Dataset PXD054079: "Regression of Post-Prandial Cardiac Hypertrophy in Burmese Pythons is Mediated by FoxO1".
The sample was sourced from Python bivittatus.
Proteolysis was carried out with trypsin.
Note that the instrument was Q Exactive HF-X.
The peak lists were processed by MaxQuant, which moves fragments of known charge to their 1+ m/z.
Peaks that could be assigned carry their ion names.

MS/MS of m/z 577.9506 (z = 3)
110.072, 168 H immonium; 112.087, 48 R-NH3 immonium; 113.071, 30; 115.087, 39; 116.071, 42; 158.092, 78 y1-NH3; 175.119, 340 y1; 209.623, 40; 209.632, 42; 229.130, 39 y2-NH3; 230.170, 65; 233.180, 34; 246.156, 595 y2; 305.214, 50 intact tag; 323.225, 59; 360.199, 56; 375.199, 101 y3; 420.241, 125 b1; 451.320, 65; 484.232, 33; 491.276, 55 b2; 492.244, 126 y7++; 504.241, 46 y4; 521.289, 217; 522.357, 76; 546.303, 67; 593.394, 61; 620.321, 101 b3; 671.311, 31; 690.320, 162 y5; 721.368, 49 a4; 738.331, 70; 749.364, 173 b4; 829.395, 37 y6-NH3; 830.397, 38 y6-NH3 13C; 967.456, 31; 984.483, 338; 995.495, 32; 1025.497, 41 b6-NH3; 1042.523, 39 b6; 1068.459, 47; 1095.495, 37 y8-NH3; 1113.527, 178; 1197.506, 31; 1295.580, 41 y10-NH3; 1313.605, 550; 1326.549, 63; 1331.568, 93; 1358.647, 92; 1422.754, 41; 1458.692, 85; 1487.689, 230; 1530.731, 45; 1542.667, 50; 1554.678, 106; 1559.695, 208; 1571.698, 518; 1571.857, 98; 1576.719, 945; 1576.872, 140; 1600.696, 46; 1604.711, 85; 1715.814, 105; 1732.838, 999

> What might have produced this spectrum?
(+304.21)-DAEEHRWEEAR
P(correct): 99%

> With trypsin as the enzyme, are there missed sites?
1 altogether: after R6.

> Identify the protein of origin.
Drebrin-like protein isoform X1 (LOC103052579, A0A9F5J185), residues 256 to 266.